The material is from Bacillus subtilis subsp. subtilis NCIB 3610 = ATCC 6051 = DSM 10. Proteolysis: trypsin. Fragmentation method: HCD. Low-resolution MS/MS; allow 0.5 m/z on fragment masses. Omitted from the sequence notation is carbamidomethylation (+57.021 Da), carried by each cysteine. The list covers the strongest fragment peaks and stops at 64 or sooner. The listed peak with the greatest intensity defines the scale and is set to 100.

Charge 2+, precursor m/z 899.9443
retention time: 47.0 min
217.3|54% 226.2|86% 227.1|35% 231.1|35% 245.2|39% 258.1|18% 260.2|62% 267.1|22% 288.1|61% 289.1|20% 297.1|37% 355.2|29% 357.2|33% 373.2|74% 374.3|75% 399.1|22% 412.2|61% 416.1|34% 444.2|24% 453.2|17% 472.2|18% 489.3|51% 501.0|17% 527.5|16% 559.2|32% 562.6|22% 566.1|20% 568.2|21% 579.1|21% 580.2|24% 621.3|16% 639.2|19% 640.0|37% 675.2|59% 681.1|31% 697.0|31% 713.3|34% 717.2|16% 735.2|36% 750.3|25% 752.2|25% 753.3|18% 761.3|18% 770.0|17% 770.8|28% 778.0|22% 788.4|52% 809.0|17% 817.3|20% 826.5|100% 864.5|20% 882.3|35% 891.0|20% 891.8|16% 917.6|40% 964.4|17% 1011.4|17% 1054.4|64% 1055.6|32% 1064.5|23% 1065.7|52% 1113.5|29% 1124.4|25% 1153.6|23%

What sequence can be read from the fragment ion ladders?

The uncharged mass of the precursor at m/z 899.9443 (2+) is 1797.874 Da.

y ions, from the C-terminus, starting at water plus a proton (19.018):
y2 260.2: +241.2 = a gap that may be K/Q + L/I (this step gives no order)
y3 374.3: +114.1 = N
y4 489.3: +115.0 = D
y5 675.2: +185.9 = W
y6 788.4: +113.2 = L/I
y7 917.6: +129.2 = E
y8 1054.4: +136.8 = H
y9 1153.6: +99.2 = V
Going from the last y ion to the whole peptide (MH+): 645.3 = an unresolved gap

b-ion ladder, read starting at the N-terminus, from a single proton (1.007):
b2 245.2: +244.2 = a gap that may be D + E, or F + P, or L/I + M, or M(+15.99) + P (this step gives no order)
b3 373.2: +128.0 = K/Q
b4 444.2: +71.0 = A
b5 559.2: +115.0 = D
b? 882.3: +323.1 = a gap that may be C(+57.02) + Y, or H + W (this step gives no order)
b? 1011.4: +129.1 = E
b? 1124.4: +113.0 = L/I

Given the precursor mass, the b ion at 559.2 and the y ion at 1153.6 break bonds that are 87.1 apart: S

Putting the steps together: [244.2](K/Q)ADSVHELWDN[241.2]. This is not a full sequence. Leu and Ile weigh the same, so both are written L.

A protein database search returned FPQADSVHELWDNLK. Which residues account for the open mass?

244.2 = FP (calculated 244.121)
241.2 = LK (calculated 241.179)
Total: 1797.869 Da calculated, 1797.874 Da from the precursor.

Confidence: 99%
Interpreted peaks: 217.3 a2 | 245.2 b2 | 260.2 y2 | 355.2 b3-H2O | 373.2 b3 | 374.3 y3 | 444.2 b4 | 472.2 y4-NH3 | 489.3 y4 | 559.2 b5 | 675.2 y5 | 778.0 y13^2 | 788.4 y6 | 826.5 y14^2 | 864.5 b8-H2O | 882.3 b8 | 891.0 p-H2O^2 | 917.6 y7 | 1011.4 b9 | 1054.4 y8 | 1055.6 y8 isotope | 1124.4 b10 | 1153.6 y9